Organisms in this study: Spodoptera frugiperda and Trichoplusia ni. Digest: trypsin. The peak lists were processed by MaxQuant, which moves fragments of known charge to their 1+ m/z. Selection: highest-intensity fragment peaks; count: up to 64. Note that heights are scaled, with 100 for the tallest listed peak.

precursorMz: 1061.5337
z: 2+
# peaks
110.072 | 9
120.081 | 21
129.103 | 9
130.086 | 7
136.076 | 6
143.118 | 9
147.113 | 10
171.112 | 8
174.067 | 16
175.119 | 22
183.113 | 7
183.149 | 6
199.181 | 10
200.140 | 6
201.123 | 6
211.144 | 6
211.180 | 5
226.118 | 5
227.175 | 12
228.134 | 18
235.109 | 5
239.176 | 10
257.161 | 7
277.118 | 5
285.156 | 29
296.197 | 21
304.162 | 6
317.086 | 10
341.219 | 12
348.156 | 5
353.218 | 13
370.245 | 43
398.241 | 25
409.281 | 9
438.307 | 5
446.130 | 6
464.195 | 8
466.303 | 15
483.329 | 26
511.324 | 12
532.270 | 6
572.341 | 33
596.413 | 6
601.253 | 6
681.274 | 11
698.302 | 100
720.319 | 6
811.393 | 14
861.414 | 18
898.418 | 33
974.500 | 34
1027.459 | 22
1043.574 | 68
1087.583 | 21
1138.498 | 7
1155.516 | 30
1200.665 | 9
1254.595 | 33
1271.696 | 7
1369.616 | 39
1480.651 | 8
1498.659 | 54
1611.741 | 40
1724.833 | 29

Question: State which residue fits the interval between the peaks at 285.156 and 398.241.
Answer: The gap equals 113.085 and corresponds to leucine or isoleucine (L/I), which has a residue mass of 113.084.

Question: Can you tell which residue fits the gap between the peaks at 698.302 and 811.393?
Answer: A difference of 113.091 is observed; it matches leucine or isoleucine (L/I), residue mass 113.084.

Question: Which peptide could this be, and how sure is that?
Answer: {"GLGGILLEDVQESLPHC[+57.0215]ER": "99%"}

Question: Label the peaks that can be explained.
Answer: y5 (698.302), y12 (1498.659), a5 (370.245), y13 (1611.741), y11 (1369.616), y10 (1254.595), y7 (898.418), y9 (1155.516), b4 (285.156), y14 (1724.833), a6 (483.329), b5 (398.241), y8 (1027.459), y1 (175.119), b3 (228.134), y6 (811.393), b6 (511.324), int LGGI (341.219), int IL (227.175), y5-NH3 (681.274), int IL-CO (199.181), a2 (143.118), Imm-H (110.072), y12-H2O (1480.651), b2 (171.112), y3 (464.195), a4 (257.161), int SL-H2O (183.113), y9-NH3 (1138.498), int SL (201.123), y4 (601.253), a3 (200.140), y2 (304.162), int LP (211.144), int LP-CO (183.149)

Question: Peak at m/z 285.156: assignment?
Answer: What appears at m/z 285.156 is b4, namely the first 4 residues (GLGG), charge 1+.